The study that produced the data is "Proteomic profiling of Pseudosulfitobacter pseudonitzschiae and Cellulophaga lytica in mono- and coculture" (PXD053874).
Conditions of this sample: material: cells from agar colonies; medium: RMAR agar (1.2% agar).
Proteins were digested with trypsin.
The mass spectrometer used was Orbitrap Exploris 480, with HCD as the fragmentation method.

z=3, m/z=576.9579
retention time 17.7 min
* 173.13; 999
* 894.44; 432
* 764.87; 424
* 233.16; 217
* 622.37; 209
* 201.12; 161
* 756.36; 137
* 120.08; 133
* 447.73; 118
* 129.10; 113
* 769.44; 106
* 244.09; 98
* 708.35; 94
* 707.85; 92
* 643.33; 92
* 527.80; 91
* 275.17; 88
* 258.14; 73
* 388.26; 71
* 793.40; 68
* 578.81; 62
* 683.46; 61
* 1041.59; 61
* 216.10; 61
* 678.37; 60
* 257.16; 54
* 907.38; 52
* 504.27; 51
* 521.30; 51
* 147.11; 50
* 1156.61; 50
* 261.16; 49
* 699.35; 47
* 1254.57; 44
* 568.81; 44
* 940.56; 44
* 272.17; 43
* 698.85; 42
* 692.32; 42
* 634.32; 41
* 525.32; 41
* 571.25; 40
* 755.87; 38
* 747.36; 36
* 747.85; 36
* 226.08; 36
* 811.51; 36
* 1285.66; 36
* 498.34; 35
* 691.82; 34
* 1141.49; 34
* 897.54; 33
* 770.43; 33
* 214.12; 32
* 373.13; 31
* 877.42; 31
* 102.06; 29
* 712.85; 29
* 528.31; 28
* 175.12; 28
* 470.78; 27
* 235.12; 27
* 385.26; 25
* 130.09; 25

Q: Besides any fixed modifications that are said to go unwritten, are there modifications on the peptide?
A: None.

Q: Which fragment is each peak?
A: a_2 at 173.13 | y_13(2+) at 764.87 | y_5 at 622.37 | b_2 at 201.12 | y_13-NH3(2+) at 756.36 | imm F at 120.08 | y_1-H2O at 129.10 | y_6 at 769.44 | internal NE at 244.09 | y_12(2+) 13C at 708.35 | y_12(2+) at 707.85 | y_11(2+) at 643.33 | y_2 at 275.17 | y_2-NH3 at 258.14 | y_3 at 388.26 | y_10(2+) at 578.81 | y_9 at 1041.59 | internal NE-CO at 216.10 | y_2-H2O at 257.16 | y_9(2+) at 521.30 | y_1 at 147.11 | y_10 at 1156.61 | y_12-H2O(2+) 13C at 699.35 | y_12-H2O(2+) at 698.85 | y_11-H2O(2+) at 634.32 | y_4 at 525.32 | y_13-H2O(2+) at 755.87 | internal NE-H2O at 226.08 | y_11 at 1285.66 | y_7 at 897.54 | internal NEE at 373.13 | imm E at 102.06 | internal PH at 235.12 | y_1-NH3 at 130.09

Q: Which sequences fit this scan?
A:
- SLNEEDGSKFPHIQK [near certain, 99%]

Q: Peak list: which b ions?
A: b2.

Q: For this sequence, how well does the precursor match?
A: Taking 576.9566 as the calculated m/z, the error equals +2.3 ppm.

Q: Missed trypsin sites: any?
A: It contains 1, located after K9.